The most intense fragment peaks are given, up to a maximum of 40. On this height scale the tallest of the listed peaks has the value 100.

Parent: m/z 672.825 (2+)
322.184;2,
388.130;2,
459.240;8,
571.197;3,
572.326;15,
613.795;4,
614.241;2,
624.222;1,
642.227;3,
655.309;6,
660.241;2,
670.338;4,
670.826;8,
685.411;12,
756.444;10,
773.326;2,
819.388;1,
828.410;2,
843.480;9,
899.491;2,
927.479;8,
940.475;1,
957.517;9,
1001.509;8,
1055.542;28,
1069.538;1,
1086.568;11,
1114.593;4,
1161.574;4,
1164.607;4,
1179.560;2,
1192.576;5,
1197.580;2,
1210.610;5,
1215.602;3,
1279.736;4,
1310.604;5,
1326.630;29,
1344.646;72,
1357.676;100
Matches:
* EEENSAILHRF 0.99
PTMs: none | Calculated mass: 1343.6470 Da | Matched intensity: 42% | Source protein: Inactive histone-lysine N-methyltransferase 2E (KMT2E, Q8IZD2) | Protein positions: 825-835 | Neutral mass: 1343.635 Da
Fragment assignments: p at 1344.65 | y4 at 572.33 | y5 at 685.41 | y9 at 1086.57 | y6 at 756.44 | y7 at 843.48 | y8 at 957.52 | y3 at 459.24 | y10 at 1215.60 | b6-H2O at 642.23 | b5-H2O at 571.20 | b6 at 660.24 | b10 at 1179.56 | y2 at 322.18 | y10-H2O at 1197.58 | b7 at 773.33 | b3 at 388.13 | y9-NH3 at 1069.54

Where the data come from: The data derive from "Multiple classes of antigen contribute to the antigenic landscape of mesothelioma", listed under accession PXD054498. This sample is of Homo sapiens origin. Sample details: material: pleural effusion cells; clinical group: epithelioid malignant pleural mesothelioma; extract: HLA class I peptides (W6/32 immunoprecipitation). These are peptides measured without any protease digest. Data were collected on Bruker Daltonics timsTOF series.